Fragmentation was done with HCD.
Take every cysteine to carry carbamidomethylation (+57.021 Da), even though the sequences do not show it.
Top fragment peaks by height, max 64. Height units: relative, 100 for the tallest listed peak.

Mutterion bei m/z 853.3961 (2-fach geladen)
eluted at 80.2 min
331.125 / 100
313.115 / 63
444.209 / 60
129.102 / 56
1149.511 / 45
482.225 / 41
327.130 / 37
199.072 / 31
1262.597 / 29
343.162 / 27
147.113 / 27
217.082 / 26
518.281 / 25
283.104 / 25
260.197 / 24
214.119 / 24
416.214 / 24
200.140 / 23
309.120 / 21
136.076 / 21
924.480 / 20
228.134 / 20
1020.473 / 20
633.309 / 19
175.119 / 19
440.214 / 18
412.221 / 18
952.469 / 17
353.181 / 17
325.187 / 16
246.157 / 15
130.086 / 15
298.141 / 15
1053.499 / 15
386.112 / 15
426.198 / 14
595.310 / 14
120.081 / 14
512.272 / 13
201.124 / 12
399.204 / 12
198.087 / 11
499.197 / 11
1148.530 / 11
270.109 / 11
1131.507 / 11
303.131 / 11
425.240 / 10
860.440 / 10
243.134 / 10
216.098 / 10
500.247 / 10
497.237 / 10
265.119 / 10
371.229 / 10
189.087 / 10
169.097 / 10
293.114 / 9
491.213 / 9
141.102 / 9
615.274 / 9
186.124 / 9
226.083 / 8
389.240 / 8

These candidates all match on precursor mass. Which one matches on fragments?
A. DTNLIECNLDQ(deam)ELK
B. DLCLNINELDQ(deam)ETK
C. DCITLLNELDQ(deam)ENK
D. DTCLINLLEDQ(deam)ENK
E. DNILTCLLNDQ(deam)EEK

Pick A, DTNLIECNLDQ(deam)ELK.

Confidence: good
Matched peaks:
- 129.102: y1-H2O
- 130.086: y1-NH3
- 147.113: y1
- 189.087: a2
- 198.087: int TN-H2O
- 199.072: b2-H2O
- 200.140: int NL-CO
- 216.098: int TN
- 217.082: b2
- 228.134: int NL
- 243.134: int IE
- 260.197: y2
- 303.131: a3
- 313.115: b3-H2O
- 331.125: b3
- 343.162: int NLD
- 371.229: y3-H2O
- 389.240: y3
- 416.214: a4
- 426.198: b4-H2O
- 444.209: b4
- 518.281: y4
- 633.309: y5
- 860.440: y7
- 1020.473: y8
- 1131.507: y9-H2O
- 1149.511: y9
- 1262.597: y10